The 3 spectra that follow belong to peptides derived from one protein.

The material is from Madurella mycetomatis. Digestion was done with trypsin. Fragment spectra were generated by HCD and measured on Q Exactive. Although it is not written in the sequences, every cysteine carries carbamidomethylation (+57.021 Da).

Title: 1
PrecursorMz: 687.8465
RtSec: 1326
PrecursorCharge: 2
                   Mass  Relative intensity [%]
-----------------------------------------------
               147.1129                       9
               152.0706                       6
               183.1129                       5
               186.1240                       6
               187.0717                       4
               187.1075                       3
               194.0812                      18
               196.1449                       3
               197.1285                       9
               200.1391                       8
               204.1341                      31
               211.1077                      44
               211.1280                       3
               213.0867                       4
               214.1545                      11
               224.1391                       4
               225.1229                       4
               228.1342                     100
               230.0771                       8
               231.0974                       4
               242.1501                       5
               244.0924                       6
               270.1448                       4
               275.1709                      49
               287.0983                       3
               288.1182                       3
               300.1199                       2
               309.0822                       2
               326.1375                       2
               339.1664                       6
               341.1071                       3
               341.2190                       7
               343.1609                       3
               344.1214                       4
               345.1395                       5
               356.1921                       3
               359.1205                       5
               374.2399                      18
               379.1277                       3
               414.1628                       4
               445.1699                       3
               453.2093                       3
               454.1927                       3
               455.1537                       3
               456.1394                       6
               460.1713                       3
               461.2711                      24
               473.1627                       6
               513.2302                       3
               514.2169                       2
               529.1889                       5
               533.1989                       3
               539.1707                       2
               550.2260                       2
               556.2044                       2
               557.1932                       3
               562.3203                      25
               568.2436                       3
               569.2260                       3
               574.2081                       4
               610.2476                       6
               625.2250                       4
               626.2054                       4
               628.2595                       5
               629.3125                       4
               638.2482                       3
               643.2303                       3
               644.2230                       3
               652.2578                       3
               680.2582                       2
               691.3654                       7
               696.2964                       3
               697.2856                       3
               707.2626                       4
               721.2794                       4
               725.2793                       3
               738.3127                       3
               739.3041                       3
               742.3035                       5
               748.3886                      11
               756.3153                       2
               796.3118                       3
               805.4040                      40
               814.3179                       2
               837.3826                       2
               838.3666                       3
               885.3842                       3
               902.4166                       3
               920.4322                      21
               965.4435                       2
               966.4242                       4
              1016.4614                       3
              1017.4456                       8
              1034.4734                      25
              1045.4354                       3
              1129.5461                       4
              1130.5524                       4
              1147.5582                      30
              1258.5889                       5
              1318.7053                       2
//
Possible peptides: {"VQLNDGGETSVAGK": 0.99}
Identified fragments:
| m/z | ion |
|---|---|
| 228.1342 | b2 |
| 275.1709 | y3 |
| 211.1077 | b2-NH3 |
| 805.4040 | y9 |
| 204.1341 | y2 |
| 1147.5582 | y12 |
| 562.3203 | y6 |
| 1034.4734 | y11 |
| 461.2711 | y5 |
| 920.4322 | y10 |
| 374.2399 | y4 |
| 748.3886 | y8 |
| 214.1545 | int(QL-CO) |
| 147.1129 | y1 |
| 200.1391 | a2 |
| 1017.4456 | y11-NH3 |
| 230.0771 | int(ND) |
| 341.2190 | b3 |
| 691.3654 | y7 |
| 186.1240 | y2-H2O |
| 244.0924 | int(GGE) |
| 1258.5889 | y13-NH3 |
| 345.1395 | int(GGET) |
| 359.1205 | int(DGGE) |
| 242.1501 | int(QL) |
| 213.0867 | int(ET-H2O) |
| 187.0717 | int(GE) |
| 629.3125 | y13-H2O 2+ |
| 1130.5524 | y12-H2O iso1 |
| 231.0974 | int(ET) |
| 1129.5461 | y12-H2O |
| 344.1214 | int(NDGG) |
| 288.1182 | int(GET) |
| 187.1075 | y2-NH3 |
| 343.1609 | int(LND) |
| 902.4166 | y10-H2O |
| 356.1921 | int(QLN) |
| 1016.4614 | y11-H2O |
| 287.0983 | int(NDG) |

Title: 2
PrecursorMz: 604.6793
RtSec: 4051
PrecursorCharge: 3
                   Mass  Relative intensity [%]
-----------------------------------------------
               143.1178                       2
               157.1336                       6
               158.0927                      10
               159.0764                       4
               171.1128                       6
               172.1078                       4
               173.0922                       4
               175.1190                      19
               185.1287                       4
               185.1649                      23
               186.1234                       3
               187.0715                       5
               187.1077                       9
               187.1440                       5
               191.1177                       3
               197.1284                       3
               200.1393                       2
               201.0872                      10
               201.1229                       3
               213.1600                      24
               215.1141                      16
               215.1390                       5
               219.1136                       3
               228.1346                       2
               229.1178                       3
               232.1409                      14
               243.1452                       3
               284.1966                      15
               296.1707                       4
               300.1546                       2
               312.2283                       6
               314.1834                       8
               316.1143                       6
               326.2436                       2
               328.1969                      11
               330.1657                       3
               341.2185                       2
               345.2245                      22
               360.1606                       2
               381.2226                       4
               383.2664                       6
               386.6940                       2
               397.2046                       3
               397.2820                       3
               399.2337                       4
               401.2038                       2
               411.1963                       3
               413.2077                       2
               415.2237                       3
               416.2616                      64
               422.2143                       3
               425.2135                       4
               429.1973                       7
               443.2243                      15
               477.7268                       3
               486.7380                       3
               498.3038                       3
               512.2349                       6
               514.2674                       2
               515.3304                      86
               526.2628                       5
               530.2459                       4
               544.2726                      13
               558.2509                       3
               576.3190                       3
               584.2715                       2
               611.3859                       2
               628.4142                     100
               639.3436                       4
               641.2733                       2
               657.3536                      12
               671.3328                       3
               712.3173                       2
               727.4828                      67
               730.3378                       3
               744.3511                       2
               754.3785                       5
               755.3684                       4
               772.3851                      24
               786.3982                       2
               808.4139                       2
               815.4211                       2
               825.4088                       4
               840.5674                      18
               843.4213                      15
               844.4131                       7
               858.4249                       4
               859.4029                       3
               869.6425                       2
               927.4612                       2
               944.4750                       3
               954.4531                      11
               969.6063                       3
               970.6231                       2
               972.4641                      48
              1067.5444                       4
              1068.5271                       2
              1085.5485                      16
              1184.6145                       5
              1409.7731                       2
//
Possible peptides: {"GGKAETLDAEIVLVAIGR": 0.99}
Identified fragments:
| m/z | ion |
|---|---|
| 628.4142 | y6 |
| 515.3304 | y5 |
| 727.4828 | y7 |
| 416.2616 | y4 |
| 972.4641 | b10 |
| 213.1600 | int(IV) |
| 772.3851 | b8 |
| 185.1649 | int(IV-CO) |
| 345.2245 | y3 |
| 175.1190 | y1 |
| 840.5674 | y8 |
| 1085.5485 | b11 |
| 215.1141 | y2-NH3 |
| 443.2243 | b5 |
| 284.1966 | int(LVA) |
| 843.4213 | b9 |
| 232.1409 | y2 |
| 544.2726 | b6 |
| 657.3536 | b7 |
| 954.4531 | b10-H2O |
| 328.1969 | y3-NH3 |
| 201.0872 | int(AE) |
| 158.0927 | y1-NH3 |
| 314.1834 | b4 |
| 429.1973 | int(LDAE) |
| 157.1336 | int(AI-CO) |
| 316.1143 | int(DAE) |
| 171.1128 | int(VA) |
| 383.2664 | int(VLVA) |
| 312.2283 | int(VLV) |
| 526.2628 | b6-H2O |
| 215.1390 | int(TL) |
| 187.0715 | int(DA) |
| 1184.6145 | b12 |
| 754.3785 | b8-H2O |
| 187.1440 | int(TL-CO) |
| 399.2337 | y4-NH3 |
| 825.4088 | b9-H2O |
| 639.3436 | b7-H2O |
| 1067.5444 | b11-H2O |
| 173.0922 | int(AE-CO) |
| 185.1287 | int(AI) |
| 296.1707 | b4-H2O |
| 425.2135 | b5-H2O |
| 159.0764 | int(DA-CO) |
| 330.1657 | int(TLD) |
| 486.7380 | b10 2+ |
| 498.3038 | y5-NH3 |
| 397.2820 | int(LVAI) |
| 229.1178 | int(LD) |
| 969.6063 | y9 |
| 243.1452 | b3 |
| 186.1234 | int(GK) |
| 944.4750 | a10 |
| 422.2143 | b9 2+ |
| 201.1229 | int(LD-CO) |
| 477.7268 | b10-H2O 2+ |
| 197.1284 | int(TL-H2O) |
| 401.2038 | int(TLDA) |
| 143.1178 | int(VA-CO) |
| 386.6940 | b8 2+ |
| 200.1393 | int(KA) |
| 611.3859 | y6-NH3 |
| 326.2436 | int(IVL) |
| 1068.5271 | b11-NH3 |
| 413.2077 | b9-H2O 2+ |
| 815.4211 | a9 |
| 300.1546 | int(LDA) |
| 341.2185 | int(VAIG) |

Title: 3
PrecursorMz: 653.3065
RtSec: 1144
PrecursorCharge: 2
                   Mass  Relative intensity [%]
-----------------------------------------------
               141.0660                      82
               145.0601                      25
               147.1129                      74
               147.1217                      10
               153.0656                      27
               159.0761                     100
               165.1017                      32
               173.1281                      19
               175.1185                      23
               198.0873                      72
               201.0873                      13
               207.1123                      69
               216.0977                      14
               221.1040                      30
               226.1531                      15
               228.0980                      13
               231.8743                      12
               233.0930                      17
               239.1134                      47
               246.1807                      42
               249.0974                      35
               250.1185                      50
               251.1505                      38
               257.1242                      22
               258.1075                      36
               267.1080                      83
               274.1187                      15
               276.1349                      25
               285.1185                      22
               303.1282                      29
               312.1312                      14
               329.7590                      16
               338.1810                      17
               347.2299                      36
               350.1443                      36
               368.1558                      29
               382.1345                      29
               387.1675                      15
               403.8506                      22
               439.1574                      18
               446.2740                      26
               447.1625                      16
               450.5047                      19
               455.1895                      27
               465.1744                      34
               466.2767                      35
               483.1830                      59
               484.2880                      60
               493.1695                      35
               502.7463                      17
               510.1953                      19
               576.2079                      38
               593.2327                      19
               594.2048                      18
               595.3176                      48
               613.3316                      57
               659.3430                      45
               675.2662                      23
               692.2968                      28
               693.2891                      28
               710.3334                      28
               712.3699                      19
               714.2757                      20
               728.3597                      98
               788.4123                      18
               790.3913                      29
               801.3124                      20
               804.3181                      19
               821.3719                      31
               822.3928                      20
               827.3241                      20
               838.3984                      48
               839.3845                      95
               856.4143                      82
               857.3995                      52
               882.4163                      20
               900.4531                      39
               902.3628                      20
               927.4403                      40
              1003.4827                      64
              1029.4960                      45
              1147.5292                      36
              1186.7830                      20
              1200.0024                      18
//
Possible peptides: {"GTGSFQDEHTVK": 0.99}
Identified fragments:
| m/z | ion |
|---|---|
| 159.0761 | b2 |
| 728.3597 | y6 |
| 839.3845 | y7-NH3 |
| 267.1080 | int(EH) |
| 856.4143 | y7 |
| 141.0660 | b2-H2O |
| 147.1129 | y1 |
| 198.0873 | b3-H2O |
| 1003.4827 | y8 |
| 484.2880 | y4 |
| 483.1830 | int(DEHT) |
| 613.3316 | y5 |
| 595.3176 | y5-H2O |
| 838.3984 | y7-H2O |
| 239.1134 | int(HT) |
| 246.1807 | y2 |
| 347.2299 | y3 |
| 1147.5292 | y10 |
| 350.1443 | int(EHT-H2O) |
| 466.2767 | y4-H2O |
| 249.0974 | int(EH-H2O) |
| 221.1040 | int(HT-H2O) |
| 382.1345 | int(DEH) |
| 303.1282 | b4 |
| 368.1558 | int(EHT) |
| 693.2891 | b7 |
| 276.1349 | int(FQ) |
| 145.0601 | int(GS) |
| 675.2662 | b7-H2O |
| 285.1185 | b4-H2O |
| 510.1953 | int(QDEH) |
| 804.3181 | b8-H2O |
| 338.1810 | int(HTV) |
| 216.0977 | b3 |
Probably mixed in: NYESTHETGIR [z=2] - y1 175.1185, y4 446.2740, y6 712.3699, y8 900.4531, y9 1029.4960

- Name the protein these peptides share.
  Dihydrolipoyl dehydrogenase (MMYC01_204952, A0A175W4E2).

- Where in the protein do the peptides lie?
  GTGSFQDEHTVK (150-161), VQLNDGGETSVAGK (162-175), GGKAETLDAEIVLVAIGR (287-304).

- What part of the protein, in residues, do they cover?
  Residues covered: 44; residues in the protein: 497; coverage: 9%.